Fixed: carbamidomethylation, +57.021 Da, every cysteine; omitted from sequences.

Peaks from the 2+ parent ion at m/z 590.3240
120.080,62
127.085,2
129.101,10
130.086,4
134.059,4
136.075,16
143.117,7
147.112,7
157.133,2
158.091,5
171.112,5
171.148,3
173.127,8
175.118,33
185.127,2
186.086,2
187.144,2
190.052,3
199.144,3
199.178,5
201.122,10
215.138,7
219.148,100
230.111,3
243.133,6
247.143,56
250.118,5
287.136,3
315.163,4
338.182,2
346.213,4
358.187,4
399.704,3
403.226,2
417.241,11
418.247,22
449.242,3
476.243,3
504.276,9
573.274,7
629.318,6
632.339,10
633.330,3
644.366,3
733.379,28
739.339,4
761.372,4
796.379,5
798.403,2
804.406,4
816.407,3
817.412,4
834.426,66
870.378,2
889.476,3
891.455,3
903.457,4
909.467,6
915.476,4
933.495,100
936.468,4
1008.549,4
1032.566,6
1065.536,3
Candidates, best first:
1) FVVTTQTLDR: 0.99
Modifications: none | Formula: C52H86N14O17 | Monoisotopic mass: 1178.6295 Da | Matched intensity: 73% | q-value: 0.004 | Protein match: Eukaryotic translation initiation factor 2 subunit 1 (eif-2alpha, Q9BKU3) | Protein positions: 231-240 | Protein's organism: Caenorhabditis elegans | Neutral mass: 1178.633 Da | Specificity: one end was not made by the enzyme | Order not shown by the fragments: L8-D9
Ions assigned: 175.118 y1; 403.226 y3; 504.276 y4; 632.339 y5; 733.379 y6; 834.426 y7; 933.495 y8; 1032.566 y9; 247.143 b2; 346.213 b3; 158.091 y1-NH3; 358.187 y6-H2O^2; 816.407 y7-H2O; 817.412 y7-NH3; 915.476 y8-H2O; 219.148 a2; 171.148 internal VV-CO; 173.127 internal VT-CO; 187.144 internal TL-CO; 199.144 internal VV; 201.122 internal VT; 215.138 internal TL; 230.111 internal TQ; 120.080 Imm-F

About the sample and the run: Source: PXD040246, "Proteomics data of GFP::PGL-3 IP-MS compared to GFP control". The material is from Caenorhabditis elegans. The sample: material: embryos; treatment: heat stress (26 °C); extract: GFP-Trap immunoprecipitation. Enzyme used for proteolysis: trypsin. Tandem mass spectra were obtained on Orbitrap Exploris 480 by means of HCD fragmentation.